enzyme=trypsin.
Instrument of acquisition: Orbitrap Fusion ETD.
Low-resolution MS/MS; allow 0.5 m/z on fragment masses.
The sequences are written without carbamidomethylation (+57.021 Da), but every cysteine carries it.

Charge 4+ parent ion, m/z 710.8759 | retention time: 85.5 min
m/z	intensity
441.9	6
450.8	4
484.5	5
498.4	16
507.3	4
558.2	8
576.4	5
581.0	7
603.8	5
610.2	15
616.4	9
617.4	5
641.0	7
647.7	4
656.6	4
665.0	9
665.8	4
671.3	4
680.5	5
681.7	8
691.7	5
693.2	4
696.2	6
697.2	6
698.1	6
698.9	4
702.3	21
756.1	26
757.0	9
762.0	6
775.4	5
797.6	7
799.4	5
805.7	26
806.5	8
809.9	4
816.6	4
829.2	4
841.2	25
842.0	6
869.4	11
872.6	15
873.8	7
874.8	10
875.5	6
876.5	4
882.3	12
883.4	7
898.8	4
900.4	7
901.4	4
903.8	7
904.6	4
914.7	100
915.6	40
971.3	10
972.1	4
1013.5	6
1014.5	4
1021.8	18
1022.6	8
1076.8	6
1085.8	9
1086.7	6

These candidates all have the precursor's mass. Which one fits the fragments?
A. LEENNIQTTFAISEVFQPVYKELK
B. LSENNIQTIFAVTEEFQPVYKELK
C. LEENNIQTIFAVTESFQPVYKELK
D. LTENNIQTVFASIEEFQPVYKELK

B fits best. Totals of matched b and y ions: 4 for A, 20 for B, 4 for C and 12 for D.

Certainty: secure, 99%
Labelled peaks:
y(5): 680.5
y(12)²⁺: 756.1
y(13)²⁺: 805.7
y(14)²⁺: 841.2
y(15)²⁺: 914.7
y(15)³⁺: 610.2
y(16)²⁺: 971.3
y(17)²⁺: 1021.8
y(18)²⁺: 1085.8
b(5): 558.2
b(6): 671.3
b(7): 799.4
b(8): 900.4
b(9): 1013.5
b(11)²⁺: 616.4
b(8)-H2O: 882.3
b(8) 13C: 901.4
b(9) 13C: 1014.5